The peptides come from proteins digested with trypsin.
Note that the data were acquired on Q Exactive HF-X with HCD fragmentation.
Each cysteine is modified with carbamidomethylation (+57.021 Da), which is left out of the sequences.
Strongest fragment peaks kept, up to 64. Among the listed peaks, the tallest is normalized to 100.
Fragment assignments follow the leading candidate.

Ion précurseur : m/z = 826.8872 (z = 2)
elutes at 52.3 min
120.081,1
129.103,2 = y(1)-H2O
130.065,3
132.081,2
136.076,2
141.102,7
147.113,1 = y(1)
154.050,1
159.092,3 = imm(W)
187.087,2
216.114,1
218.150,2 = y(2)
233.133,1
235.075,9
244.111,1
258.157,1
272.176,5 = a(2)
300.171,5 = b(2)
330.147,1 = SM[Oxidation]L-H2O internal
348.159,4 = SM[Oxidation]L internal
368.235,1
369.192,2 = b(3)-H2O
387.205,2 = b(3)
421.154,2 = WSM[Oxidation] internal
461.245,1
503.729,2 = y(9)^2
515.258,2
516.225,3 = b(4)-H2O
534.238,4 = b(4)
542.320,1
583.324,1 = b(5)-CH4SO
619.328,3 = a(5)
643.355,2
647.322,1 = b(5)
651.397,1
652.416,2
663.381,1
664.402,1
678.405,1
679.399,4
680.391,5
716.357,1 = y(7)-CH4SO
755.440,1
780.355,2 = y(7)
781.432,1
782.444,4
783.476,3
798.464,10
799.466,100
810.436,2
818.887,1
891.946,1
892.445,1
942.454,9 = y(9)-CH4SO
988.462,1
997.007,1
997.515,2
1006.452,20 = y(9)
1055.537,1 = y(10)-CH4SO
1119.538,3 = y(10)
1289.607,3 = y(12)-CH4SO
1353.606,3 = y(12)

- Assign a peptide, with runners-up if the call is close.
    LWSM[Oxidation]LPEGTM[Oxidation]EQAK - near certain, 99%

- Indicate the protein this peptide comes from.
  Large ribosomal subunit protein uL15/eL18 domain-containing protein (Esi_0032_0042, D7FX12), residues 78 to 91.